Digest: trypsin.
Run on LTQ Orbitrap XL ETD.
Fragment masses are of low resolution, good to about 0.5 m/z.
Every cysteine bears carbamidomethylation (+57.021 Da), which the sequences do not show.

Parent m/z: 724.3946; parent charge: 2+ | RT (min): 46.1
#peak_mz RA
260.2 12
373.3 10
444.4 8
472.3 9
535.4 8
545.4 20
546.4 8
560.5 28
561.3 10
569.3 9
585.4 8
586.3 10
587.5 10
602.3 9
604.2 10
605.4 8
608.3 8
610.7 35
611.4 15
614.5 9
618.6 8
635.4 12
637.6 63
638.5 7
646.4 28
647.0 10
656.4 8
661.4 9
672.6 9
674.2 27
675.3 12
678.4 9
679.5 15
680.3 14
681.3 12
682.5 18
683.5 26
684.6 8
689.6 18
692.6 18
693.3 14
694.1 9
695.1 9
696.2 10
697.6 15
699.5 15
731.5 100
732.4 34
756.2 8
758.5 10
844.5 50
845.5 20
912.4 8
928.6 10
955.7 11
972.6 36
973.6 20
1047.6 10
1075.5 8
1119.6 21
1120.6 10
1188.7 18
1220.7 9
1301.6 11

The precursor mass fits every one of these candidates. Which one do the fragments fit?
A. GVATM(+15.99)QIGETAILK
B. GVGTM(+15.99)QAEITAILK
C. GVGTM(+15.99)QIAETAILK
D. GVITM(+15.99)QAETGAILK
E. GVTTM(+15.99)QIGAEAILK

A
Matched b and y ions per candidate: 18 for A, 10 for B, 10 for C, 10 for D and 9 for E.

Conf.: 0.99
Assigned peaks:
- y2, 260.2
- y3, 373.3
- y4, 444.4
- y5, 545.4
- y5 13C, 546.4
- y10++, 560.5
- b6-H2O, 586.3
- b6, 604.2
- y11++, 610.7
- y12-H2O++, 637.6
- y12++, 646.4
- y6-H2O, 656.4
- y6, 674.2
- y6 13C, 675.3
- y13++, 696.2
- b7-H2O, 699.5
- y7, 731.5
- y7 13C, 732.4
- b8-H2O, 756.2
- y8, 844.5
- y8 13C, 845.5
- y9, 972.6
- y9 13C, 973.6
- b11, 1075.5
- y10, 1119.6
- y10 13C, 1120.6
- b12, 1188.7
- y11, 1220.7
- b13, 1301.6